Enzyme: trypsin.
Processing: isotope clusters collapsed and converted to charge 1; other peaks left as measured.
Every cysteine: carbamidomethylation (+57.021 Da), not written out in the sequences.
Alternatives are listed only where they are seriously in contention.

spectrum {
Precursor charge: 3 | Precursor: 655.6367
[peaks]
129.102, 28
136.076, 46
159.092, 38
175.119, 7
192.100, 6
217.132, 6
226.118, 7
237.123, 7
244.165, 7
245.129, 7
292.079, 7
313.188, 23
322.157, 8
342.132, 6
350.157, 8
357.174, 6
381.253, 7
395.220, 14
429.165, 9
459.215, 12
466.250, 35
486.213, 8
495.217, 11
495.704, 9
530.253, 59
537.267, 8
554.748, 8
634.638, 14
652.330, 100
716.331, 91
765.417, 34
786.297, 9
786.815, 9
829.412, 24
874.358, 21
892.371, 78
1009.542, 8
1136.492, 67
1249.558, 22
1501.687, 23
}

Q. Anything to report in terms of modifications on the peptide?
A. Yes. Modification entry: oxidation on M15.

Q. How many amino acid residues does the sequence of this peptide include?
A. It contains 16 residues.

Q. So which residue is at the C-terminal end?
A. Arginine, i.e. R.

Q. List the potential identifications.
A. YGDKPEDSPFLWAHM(+15.99)R
Match confidence: 99%

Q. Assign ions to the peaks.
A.
175.12,y1
322.16,y2
459.22,y3
530.25,y4
716.33,y5
829.41,y6
537.27,y8++
1501.69,y12
892.37,b8
495.22,b9++
1136.49,b10
1249.56,b11
466.25,y4-CH4SO
652.33,y5-CH4SO
350.16,y5-NH3++
765.42,y6-CH4SO
1009.54,y8-CH4SO
874.36,b8-H2O
486.21,b9-H2O++
245.13,internal-PF
342.13,internal-PED
429.17,internal-PEDS
136.08,Imm-Y
159.09,Imm-W